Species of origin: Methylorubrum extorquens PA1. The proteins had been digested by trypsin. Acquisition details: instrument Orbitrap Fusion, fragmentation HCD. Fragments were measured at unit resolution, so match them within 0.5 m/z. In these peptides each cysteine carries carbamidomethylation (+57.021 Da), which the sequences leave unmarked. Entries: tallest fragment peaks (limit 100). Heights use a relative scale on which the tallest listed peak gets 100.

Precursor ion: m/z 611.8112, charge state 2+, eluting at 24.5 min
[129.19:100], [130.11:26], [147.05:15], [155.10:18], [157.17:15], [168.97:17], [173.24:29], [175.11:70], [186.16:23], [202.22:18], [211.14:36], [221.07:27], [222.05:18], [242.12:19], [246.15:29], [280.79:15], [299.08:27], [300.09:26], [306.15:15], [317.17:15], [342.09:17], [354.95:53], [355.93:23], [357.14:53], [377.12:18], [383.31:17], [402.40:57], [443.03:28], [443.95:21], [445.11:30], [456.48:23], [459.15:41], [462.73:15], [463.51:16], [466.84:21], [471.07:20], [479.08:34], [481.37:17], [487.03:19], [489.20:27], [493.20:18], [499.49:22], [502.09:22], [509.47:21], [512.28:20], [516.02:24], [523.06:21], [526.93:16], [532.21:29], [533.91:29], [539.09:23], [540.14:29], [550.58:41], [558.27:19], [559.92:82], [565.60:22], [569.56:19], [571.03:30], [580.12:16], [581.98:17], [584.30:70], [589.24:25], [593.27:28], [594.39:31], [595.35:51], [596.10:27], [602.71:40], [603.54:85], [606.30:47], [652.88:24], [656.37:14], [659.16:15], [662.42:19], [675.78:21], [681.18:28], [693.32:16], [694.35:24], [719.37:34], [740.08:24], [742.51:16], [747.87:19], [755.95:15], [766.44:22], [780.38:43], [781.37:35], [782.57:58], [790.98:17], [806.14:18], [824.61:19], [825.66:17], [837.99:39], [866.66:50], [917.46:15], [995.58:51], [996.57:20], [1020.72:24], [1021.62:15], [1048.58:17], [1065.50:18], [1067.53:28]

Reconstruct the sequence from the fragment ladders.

In neutral form, the 2+ precursor at m/z 611.8112 has a mass of 1221.608 Da.

y ladder from the C-terminus, baseline water + proton = 19.018:
y1 175.11: +156.09 = R
y2 306.15: +131.04 = M
y4 606.30: +300.15 = maybe H + Y, or N + W; order not shown
y5 719.37: +113.07 = L/I
y7 995.58: +276.21 = maybe E + F, or E + M(+15.99), or L/I + Y; order not shown
Remaining mass between the last y ion and MH+: 227.04 = maybe A + R, or K/Q + V, or L/I + N; order not shown

Reading from the N-terminal end, the b series starts at a proton (1.007):
b 357.14: +356.13 = an unread stretch
b 780.38: +423.24 = an unread stretch
b 917.46: +137.08 = H
b 1048.58: +131.12 = M
MH+ - H2O - last b ion: 156.02 = R

Given the precursor mass, the b ion at 357.14 and the y ion at 995.58 break bonds that are 129.10 apart: E
Given the precursor mass, the b ion at 357.14 and the y ion at 719.37 break bonds that are 147.11 apart: F
Given the precursor mass, the b ion at 780.38 and the y ion at 606.30 break bonds that are 163.06 apart: Y

The steps fix [gap 227.04]EFLYHMR, where a mass stands for residues that they leave open. I and L are not distinguished.

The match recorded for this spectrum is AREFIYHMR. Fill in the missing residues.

Gap 227.04 -> AR (227.138)
Calculated mass 1221.608 Da; observed 1221.608 Da.

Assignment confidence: 99%
Marked peaks: y1 (175.11); b3 (357.14); y7 (995.58); y4 (606.30); b6 (780.38); precursor-H2O^2 (602.71); b2-NH3 (211.14); y5 (719.37); y4-NH3 (589.24); y7+i (996.57); b8 (1048.58); y2 (306.15); b7 (917.46)